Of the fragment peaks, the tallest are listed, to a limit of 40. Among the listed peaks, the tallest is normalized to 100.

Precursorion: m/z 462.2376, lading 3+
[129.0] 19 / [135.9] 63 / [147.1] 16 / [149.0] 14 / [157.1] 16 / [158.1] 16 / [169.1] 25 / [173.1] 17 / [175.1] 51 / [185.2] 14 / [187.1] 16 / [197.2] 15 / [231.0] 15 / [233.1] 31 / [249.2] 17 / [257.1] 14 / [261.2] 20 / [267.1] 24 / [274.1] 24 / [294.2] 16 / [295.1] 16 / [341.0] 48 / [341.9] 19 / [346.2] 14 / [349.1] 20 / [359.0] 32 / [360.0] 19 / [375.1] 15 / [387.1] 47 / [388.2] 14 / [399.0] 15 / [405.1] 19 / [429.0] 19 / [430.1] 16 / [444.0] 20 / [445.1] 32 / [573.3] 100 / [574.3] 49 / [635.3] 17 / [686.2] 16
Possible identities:
1) M[Oxidation]ISGMYLGEIVR | 0.85
2) MISGM[Oxidation]YLGEIVR | 0.10
The fragments leave the site open.
Elemental formula: C60H101N15O18S2
Calculated monoisotopic mass: 1383.6890 Da
Error: +1.4 ppm
Precursor neutral mass: 1383.691 Da
Order taken from the database: M1-I2, S3-G4, M5-L7, G8-E9
Fragment annotation (top candidate): 573.3 [y5], 135.9 [imm(Y)], 175.1 [y1], 574.3 [y5 isotope], 387.1 [y3], 233.1 [a2], 274.1 [y2], 261.2 [b2], 405.1 [b4], 158.1 [y1-NH3], 157.1 [y1-H2O], 257.1 [y2-NH3], 388.2 [y3 isotope]

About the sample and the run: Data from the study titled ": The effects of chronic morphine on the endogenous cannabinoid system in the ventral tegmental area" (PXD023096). Taxonomy: Rattus norvegicus. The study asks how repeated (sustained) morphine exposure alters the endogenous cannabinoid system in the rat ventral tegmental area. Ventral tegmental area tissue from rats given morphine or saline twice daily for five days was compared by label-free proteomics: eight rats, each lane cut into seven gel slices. Sample conditions: strain: Sprague Dawley; material: ventral tegmental area tissue; extract: RIPA lysate, SDS-PAGE in-gel trypsin digest. MS instrument: Orbitrap Fusion Lumos. Expect fragment mass errors of up to 0.5 m/z.